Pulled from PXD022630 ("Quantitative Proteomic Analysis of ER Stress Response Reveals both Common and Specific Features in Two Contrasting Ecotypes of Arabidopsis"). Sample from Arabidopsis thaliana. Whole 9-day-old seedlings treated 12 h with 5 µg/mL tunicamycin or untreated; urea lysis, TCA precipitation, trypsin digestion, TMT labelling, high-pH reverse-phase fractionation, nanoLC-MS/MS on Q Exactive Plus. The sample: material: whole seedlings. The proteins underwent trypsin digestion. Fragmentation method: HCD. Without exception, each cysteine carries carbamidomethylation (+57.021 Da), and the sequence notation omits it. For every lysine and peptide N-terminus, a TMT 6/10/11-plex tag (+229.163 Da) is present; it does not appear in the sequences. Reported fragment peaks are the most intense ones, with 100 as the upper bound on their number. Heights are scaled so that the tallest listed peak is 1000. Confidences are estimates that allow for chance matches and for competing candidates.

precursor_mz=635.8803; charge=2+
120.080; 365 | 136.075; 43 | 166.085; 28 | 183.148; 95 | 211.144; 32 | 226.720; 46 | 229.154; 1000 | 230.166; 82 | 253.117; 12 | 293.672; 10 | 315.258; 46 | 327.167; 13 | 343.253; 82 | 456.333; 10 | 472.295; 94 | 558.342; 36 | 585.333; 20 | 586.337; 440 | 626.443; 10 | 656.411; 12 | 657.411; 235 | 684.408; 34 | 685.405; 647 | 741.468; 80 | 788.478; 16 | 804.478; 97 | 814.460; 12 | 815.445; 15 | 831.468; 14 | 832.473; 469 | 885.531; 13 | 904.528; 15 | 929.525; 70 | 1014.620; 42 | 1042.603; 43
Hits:
1) IENVFPLPL | almost certain
PTMs: only the fixed ones
Formula: C59[13C]4H100N11[15N]O15
Precursor mass error: -5.9 ppm
Bonds covered: 7 of 8
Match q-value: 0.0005
Termini: one end was not made by the enzyme
Order not shown by the fragments: P8-L9
Ions assigned: 120.080 is imm. F, 211.144 is y2-H2O, 229.154 is y2, 230.166 is whole tag, 315.258 is a1, 343.253 is b1, 472.295 is b2, 558.342 is a3, 586.337 is b3, 657.411 is a4, 685.405 is b4, 804.478 is a5, 814.460 is b5-H2O, 815.445 is b5-NH3, 832.473 is b5, 929.525 is b6, 1014.620 is a7, 1042.603 is b7